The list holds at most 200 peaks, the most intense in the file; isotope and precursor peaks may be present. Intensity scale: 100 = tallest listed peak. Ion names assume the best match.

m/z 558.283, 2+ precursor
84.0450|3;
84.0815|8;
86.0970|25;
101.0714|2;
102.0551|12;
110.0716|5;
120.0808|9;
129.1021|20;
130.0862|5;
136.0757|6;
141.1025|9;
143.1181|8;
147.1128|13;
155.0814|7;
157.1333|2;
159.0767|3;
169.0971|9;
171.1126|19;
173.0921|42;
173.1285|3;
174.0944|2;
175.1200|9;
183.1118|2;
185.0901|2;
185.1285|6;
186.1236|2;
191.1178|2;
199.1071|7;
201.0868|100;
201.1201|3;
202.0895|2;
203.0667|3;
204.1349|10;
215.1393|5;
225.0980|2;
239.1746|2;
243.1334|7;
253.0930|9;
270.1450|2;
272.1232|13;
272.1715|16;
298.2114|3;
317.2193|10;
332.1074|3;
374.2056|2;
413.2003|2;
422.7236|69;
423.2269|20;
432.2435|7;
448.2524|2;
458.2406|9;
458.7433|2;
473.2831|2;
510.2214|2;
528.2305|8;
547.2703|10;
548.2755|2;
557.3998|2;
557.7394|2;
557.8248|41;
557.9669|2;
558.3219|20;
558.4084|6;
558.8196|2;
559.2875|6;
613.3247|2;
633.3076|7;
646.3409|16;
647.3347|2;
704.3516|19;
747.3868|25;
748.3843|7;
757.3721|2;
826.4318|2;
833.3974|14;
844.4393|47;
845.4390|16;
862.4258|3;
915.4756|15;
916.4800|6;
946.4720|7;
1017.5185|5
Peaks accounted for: {"147.1128": "y1+", "204.1349": "y2+", "317.2193": "y3+", "432.2435": "y4+", "547.2703": "y5+", "646.3409": "y6+", "747.3868": "y7+", "844.4393": "y8+", "422.7236": "y8++", "915.4756": "y9+", "458.2406": "y9++", "201.0868": "b2+", "272.1232": "b3+", "129.1021": "y1-H2O+", "130.0862": "y1-NH3+", "186.1236": "y2-H2O+", "826.4318": "y8-H2O+", "173.0921": "a2+", "141.1025": "int. AP-CO", "169.0971": "int. AP", "199.1071": "int. PT", "270.1450": "int. APT", "413.2003": "int. PTVD", "528.2305": "int. PTVDD", "84.0450": "imm. E-H2O", "84.0815": "imm. K-NH3", "86.0970": "imm. L/I", "102.0551": "imm. E", "174.0944": "a2+ iso1", "202.0895": "b2+ iso1", "423.2269": "y8++ iso1", "458.7433": "y9++ iso1", "548.2755": "y5+ iso1", "748.3843": "y7+ iso1", "845.4390": "y8+ iso1", "916.4800": "y9+ iso1"}
ID: AEAPTVDDLGK
ID confidence: 0.99
Mods: none | Calculated monoisotopic mass: 1114.5506 Da | Backbone bonds with an ion: 9 of 10 | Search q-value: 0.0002 | Precursor neutral mass: 1114.551 Da
Probable second peptide in the scan: VALEAC(+57.02)VQAR (2+, m/z 558.80): b2+ 171.1126, y1+ 175.1200, y4+ 473.2831, y5+ 633.3076, y6+ 704.3516, y7+ 833.3974, y8+ 946.4720, y9+ 1017.5185

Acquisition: The sample was sourced from Frankia alni. Pellets lysed in LDS buffer with bead-beating, short SDS-PAGE, single-band in-gel reduction, iodoacetamide alkylation and trypsin digestion. NanoLC C18 60 min gradient on a Q Exactive HF, Top20 data-dependent acquisition, spectral counting. Sample details: strain: ACN14a. For digestion, trypsin was used. The data come from Q Exactive HF.